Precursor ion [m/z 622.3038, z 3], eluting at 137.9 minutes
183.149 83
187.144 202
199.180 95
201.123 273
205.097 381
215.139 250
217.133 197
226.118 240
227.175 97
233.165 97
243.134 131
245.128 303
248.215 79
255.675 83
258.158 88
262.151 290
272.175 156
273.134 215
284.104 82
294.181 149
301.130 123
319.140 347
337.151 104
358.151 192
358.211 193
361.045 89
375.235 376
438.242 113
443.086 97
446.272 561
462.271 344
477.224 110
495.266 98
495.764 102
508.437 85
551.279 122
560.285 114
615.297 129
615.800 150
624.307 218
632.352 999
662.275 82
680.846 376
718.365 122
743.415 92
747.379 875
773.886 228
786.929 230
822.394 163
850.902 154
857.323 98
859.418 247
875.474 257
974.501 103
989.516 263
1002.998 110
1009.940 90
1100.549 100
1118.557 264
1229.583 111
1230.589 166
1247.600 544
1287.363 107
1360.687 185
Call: FGNWLEENKDWALSR
P(correct): 99%
PTMs: none
Formula: C85H121N23O25
Calculated monoisotopic mass: 1863.8904 Da
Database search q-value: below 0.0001
Observed mass: 1863.890 Da
Annotated peaks: 262.151 -> y2, 375.235 -> y3, 446.272 -> y4, 632.352 -> y5, 747.379 -> y6, 875.474 -> y7, 438.242 -> y7^2+, 989.516 -> y8, 495.266 -> y8^2+, 1118.557 -> y9, 1247.600 -> y10, 624.307 -> y10^2+, 1360.687 -> y11, 680.846 -> y11^2+, 773.886 -> y12^2+, 859.418 -> y14^2+, 205.097 -> b2, 319.140 -> b3, 245.128 -> y2-NH3, 358.211 -> y3-NH3, 1100.549 -> y9-H2O, 1229.583 -> y10-H2O, 615.297 -> y10-H2O^2+, 822.394 -> y13-NH3^2+, 850.902 -> y14-NH3^2+, 301.130 -> b3-H2O, 201.123 -> int LS, 215.139 -> int LE-CO, 243.134 -> int LE, 358.151 -> int GNW, 495.764 -> y8^2+ isotope, 615.800 -> y10-H2O^2+ isotope, 1230.589 -> y10-H2O isotope

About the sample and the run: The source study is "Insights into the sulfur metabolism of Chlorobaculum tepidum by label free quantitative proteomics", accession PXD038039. Organism: Chlorobaculum tepidum TLS. Label-free proteomics of the green sulfur bacterium Chlorobaculum tepidum at different metabolic states: sulfur production (10 h), start (20 h) and end (40 h) of sulfur consumption after incubation. Whole cell lysates and purified extracellular sulfur globules were analysed. Sample conditions: material: whole cell lysate; time: 40 hours post incubation. Cleaved with trypsin. Fragmentation was done with HCD.